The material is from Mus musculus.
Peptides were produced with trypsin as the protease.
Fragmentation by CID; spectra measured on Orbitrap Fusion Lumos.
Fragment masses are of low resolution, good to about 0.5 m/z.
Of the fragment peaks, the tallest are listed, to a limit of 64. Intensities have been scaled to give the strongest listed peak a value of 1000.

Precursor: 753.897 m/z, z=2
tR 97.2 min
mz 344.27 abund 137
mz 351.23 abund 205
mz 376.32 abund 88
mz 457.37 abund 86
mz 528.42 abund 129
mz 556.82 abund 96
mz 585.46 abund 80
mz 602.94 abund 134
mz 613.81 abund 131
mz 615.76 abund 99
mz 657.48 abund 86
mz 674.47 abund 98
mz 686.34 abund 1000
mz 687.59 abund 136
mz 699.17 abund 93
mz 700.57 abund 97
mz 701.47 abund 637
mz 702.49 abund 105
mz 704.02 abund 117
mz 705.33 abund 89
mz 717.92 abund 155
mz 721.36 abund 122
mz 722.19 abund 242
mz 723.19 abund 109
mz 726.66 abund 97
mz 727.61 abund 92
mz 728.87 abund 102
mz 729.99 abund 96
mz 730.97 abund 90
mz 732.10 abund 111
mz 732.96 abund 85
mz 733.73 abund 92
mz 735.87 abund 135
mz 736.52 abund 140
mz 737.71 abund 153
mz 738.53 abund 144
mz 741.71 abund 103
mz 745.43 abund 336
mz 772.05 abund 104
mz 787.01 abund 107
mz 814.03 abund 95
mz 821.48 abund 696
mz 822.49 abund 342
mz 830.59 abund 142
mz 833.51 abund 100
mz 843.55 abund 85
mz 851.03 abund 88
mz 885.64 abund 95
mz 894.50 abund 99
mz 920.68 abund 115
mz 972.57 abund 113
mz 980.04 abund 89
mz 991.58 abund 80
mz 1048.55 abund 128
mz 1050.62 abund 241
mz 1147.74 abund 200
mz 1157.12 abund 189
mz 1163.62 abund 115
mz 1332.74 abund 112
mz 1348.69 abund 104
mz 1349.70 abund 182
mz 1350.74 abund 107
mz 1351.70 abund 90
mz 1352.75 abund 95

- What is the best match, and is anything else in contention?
  [TMT6plex]-NINDFSAGVANR (confidence 99%)

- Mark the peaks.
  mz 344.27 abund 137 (b1)
mz 351.23 abund 205 (?)
mz 376.32 abund 88 (?)
mz 457.37 abund 86 (b2)
mz 528.42 abund 129 (?)
mz 556.82 abund 96 (?)
mz 585.46 abund 80 (?)
mz 602.94 abund 134 (?)
mz 613.81 abund 131 (?)
mz 615.76 abund 99 (?)
mz 657.48 abund 86 (?)
mz 674.47 abund 98 (y7)
mz 686.34 abund 1000 (b4)
mz 687.59 abund 136 (?)
mz 699.17 abund 93 (?)
mz 700.57 abund 97 (?)
mz 701.47 abund 637 (?)
mz 702.49 abund 105 (?)
mz 704.02 abund 117 (?)
mz 705.33 abund 89 (?)
mz 717.92 abund 155 (?)
mz 721.36 abund 122 (?)
mz 722.19 abund 242 (?)
mz 723.19 abund 109 (?)
mz 726.66 abund 97 (?)
mz 727.61 abund 92 (?)
mz 728.87 abund 102 (?)
mz 729.99 abund 96 (?)
mz 730.97 abund 90 (?)
mz 732.10 abund 111 (?)
mz 732.96 abund 85 (?)
mz 733.73 abund 92 (?)
mz 735.87 abund 135 (?)
mz 736.52 abund 140 (?)
mz 737.71 abund 153 (?)
mz 738.53 abund 144 (?)
mz 741.71 abund 103 (?)
mz 745.43 abund 336 (?)
mz 772.05 abund 104 (?)
mz 787.01 abund 107 (?)
mz 814.03 abund 95 (?)
mz 821.48 abund 696 (y8)
mz 822.49 abund 342 (y8 isotope)
mz 830.59 abund 142 (?)
mz 833.51 abund 100 (b5)
mz 843.55 abund 85 (?)
mz 851.03 abund 88 (?)
mz 885.64 abund 95 (?)
mz 894.50 abund 99 (?)
mz 920.68 abund 115 (b6)
mz 972.57 abund 113 (?)
mz 980.04 abund 89 (?)
mz 991.58 abund 80 (b7)
mz 1048.55 abund 128 (b8)
mz 1050.62 abund 241 (y10)
mz 1147.74 abund 200 (b9)
mz 1157.12 abund 189 (?)
mz 1163.62 abund 115 (y11)
mz 1332.74 abund 112 (b11)
mz 1348.69 abund 104 (?)
mz 1349.70 abund 182 (?)
mz 1350.74 abund 107 (?)
mz 1351.70 abund 90 (?)
mz 1352.75 abund 95 (?)

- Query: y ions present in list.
  y7, y8, y10 and y11.

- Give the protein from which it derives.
  Glutamine synthetase (Glul, P15105), residues 308 to 319.